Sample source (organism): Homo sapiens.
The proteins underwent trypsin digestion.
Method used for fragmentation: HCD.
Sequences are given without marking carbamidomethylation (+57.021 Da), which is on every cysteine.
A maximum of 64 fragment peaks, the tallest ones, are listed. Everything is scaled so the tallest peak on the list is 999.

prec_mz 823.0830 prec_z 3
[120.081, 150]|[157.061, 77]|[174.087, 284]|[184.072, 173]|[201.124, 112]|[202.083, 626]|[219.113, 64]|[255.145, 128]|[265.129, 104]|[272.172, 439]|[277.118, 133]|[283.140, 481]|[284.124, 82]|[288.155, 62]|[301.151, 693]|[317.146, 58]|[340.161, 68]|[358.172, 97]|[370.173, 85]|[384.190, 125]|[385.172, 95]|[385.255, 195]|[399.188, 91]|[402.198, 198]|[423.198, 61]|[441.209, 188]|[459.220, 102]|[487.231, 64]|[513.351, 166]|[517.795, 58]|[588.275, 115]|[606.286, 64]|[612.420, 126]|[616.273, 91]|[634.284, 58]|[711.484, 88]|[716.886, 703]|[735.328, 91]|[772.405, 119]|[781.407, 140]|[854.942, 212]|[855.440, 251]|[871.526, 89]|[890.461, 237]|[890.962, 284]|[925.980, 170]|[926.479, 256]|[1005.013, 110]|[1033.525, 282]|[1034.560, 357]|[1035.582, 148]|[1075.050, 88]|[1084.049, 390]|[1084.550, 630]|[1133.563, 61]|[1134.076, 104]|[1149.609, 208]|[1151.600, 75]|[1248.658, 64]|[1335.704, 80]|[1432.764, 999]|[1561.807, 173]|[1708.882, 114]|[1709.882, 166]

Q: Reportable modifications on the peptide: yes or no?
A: The answer is no.

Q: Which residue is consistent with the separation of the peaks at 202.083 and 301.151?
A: Subtraction gives 99.068, which matches the residue mass of valine (V) (99.068).

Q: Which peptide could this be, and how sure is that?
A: NSVTGGTAAFEPSVDYCVVKIPR [99%]

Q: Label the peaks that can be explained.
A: 272.172 (y2 +PR) | 385.255 (y3 +I) | 513.351 (y4 +K) | 612.420 (y5 +V) | 711.484 (y6 +V) | 871.526 (y7 +C) | 517.795 (y8^2+ +Y) | 1149.609 (y9 +D) | 1335.704 (y11 +SV) | 1432.764 (y12 +P) | 716.886 (y12^2+) | 1561.807 (y13 +E) | 781.407 (y13^2+) | 1708.882 (y14 +F) | 854.942 (y14^2+) | 890.461 (y15^2+ +A) | 925.980 (y16^2+ +A) | 1005.013 (y18^2+ +GT) | 1033.525 (y19^2+ +G) | 1084.049 (y20^2+ +T) | 202.083 (b2 +NS) | 301.151 (b3 +V) | 402.198 (b4 +T) | 459.220 (b5 +G) | 255.145 (y2-17) | 772.405 (y13-18^2+) | 1075.050 (y20-18^2+) | 184.072 (b2-18) | 283.140 (b3-18) | 284.124 (b3-17) | 384.190 (b4-18) | 385.172 (b4-17) | 441.209 (b5-18) | 174.087 (a2) | 201.124 (int. VT) | 219.113 (int. AF) | 277.118 (int. FE) | 288.155 (int. SVT) | 317.146 (int. TGGT) | 399.188 (int. PSVD) | 120.081 (immonium F) | 855.440 (y14^2+ iso1) | 890.962 (y15^2+ iso1) | 926.479 (y16^2+ iso1) | 1084.550 (y20^2+ iso1) | 1709.882 (y14 iso1)

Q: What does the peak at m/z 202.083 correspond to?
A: m/z: 202.083 | Ion: b2 | Description: the first 2 residues (NS), charge 1+